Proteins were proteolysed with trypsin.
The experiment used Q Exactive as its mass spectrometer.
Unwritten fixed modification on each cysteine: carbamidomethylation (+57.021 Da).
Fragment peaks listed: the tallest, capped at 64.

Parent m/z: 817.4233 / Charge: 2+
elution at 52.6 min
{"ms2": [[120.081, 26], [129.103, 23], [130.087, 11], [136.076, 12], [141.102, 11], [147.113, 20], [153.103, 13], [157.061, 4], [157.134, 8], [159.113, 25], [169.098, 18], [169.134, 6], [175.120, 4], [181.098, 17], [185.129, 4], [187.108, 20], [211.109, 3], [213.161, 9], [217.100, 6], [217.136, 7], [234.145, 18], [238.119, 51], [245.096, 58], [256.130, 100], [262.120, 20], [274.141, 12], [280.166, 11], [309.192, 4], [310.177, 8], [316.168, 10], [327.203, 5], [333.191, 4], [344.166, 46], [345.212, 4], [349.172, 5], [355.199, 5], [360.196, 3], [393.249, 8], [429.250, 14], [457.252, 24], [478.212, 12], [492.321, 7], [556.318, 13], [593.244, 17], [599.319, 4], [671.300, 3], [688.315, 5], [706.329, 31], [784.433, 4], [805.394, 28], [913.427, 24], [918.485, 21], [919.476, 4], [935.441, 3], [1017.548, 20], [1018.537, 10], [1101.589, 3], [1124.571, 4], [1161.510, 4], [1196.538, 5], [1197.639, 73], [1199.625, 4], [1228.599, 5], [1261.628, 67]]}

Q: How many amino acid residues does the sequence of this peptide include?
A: Its length is 15 residues.

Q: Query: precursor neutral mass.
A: The value is 1632.832 Da, the product of (m/z − 1.00728) and 2.

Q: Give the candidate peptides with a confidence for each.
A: VSSVPM[+15.9949]VIVLDEDSK
Reliability: very high, 99%

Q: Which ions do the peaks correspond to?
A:
147.11  y1
234.15  y2
349.17  y3
478.21  y4
593.24  y5
706.33  y6
805.39  y7
918.49  y8
1017.55  y9
1261.63  y11
187.11  b2
274.14  b3
129.10  y1-H2O
130.09  y1-NH3
688.32  y6-H2O
1197.64  y11-CH4SO
169.10  b2-H2O
256.13  b3-H2O
355.20  b4-H2O
159.11  a2
213.16  VI internal
217.10  PM[+15.9949]-CO internal
245.10  PM[+15.9949] internal
344.17  VPM[+15.9949] internal
360.20  M[+15.9949]VI internal
457.25  PM[+15.9949]VI internal
556.32  PM[+15.9949]VIV internal

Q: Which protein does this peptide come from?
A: Thioredoxin family protein (FUT82_06380, A0A0B7GQA7, Treponema phagedenis), residues 47 to 61.

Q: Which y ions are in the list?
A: y1, y2, y3, y4, y5, y6, y7, y8, y9 and y11.

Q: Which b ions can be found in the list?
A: b2 and b3.